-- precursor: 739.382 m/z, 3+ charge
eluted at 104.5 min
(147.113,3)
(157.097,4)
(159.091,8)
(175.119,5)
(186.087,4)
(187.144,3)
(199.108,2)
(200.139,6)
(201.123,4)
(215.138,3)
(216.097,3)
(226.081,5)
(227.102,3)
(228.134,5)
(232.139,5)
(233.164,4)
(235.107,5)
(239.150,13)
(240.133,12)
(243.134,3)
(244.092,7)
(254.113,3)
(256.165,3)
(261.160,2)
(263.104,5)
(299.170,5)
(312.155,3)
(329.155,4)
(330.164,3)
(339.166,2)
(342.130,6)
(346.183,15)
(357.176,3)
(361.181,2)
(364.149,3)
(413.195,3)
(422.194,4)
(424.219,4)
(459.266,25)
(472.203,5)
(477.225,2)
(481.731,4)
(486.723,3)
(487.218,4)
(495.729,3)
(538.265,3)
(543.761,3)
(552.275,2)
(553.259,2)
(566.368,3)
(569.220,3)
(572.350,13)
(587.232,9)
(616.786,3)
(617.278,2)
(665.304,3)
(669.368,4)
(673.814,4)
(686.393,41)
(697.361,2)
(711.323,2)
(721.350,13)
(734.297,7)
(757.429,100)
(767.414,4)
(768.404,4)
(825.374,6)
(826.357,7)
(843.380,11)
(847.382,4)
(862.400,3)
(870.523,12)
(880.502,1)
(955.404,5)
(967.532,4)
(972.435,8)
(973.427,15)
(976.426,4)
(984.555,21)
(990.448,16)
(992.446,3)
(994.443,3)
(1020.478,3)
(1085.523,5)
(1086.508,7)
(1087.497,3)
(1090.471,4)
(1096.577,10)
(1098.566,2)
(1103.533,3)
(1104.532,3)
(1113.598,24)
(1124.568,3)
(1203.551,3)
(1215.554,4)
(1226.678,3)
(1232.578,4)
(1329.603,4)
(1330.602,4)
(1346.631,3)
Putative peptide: QKPSSAEDFIENIANLINGR
Assignment confidence: 0.99
Elemental formula: C95H154N28O33; Intensity explained: 79%; Cleavages seen: 12 of 19; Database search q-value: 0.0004; Measured neutral mass: 2215.124 Da
Peaks accounted for: 175.119: y1+, 186.087: int AN, 200.139: int NI-CO, 215.138: int IE-CO, 216.097: int EN-CO, 226.081: int EN-H2O, 228.134: int NI, 232.139: y2+, 233.164: int FI-CO, 235.107: int DF-CO, 239.150: b2-H2O+, 240.133: b2-NH3+, 243.134: int IE, 244.092: int EN, 261.160: int FI, 263.104: int DF, 299.170: int NIA, 329.155: y3-NH3+, 339.166: int IEN-H2O, 346.183: y3+, 357.176: int IEN, 422.194: b8++, 424.219: b4-NH3+, 459.266: y4+, 472.203: int PSSAE, 486.723: b9-H2O++, 487.218: b9-NH3++, 495.729: b9++, 543.761: b10-NH3++, 552.275: b10++, 572.350: y5+, 587.232: int PSSAED, 616.786: b11++, 665.304: b12-NH3++, 669.368: y6-NH3+, 673.814: b12++, 686.393: y6+, 711.323: b7-NH3+, 721.350: b13-H2O++, 757.429: y7+, 825.374: b8-H2O+, 826.357: b8-NH3+, 843.380: b8+, 967.532: y9-NH3+, 972.435: b9-H2O+, 973.427: b9-NH3+, 984.555: y9+, 990.448: b9+, 1085.523: b10-H2O+, 1086.508: b10-NH3+, 1096.577: y10-NH3+, 1103.533: b10+, 1104.532: b10+ isotope, 1113.598: y10+, 1215.554: b11-NH3+, 1226.678: y11+, 1232.578: b11+, 1329.603: b12-NH3+, 1330.602: b12-NH3+ isotope, 1346.631: b12+

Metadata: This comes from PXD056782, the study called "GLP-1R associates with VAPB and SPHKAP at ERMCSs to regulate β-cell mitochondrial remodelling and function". Organism(s): Rattus norvegicus. The sample: material: beta cell line (insulinoma cells); extract: anti-FLAG co-immunoprecipitate, on-bead tryptic digest. Cleavage enzyme: trypsin. Acquisition: HCD on Q Exactive.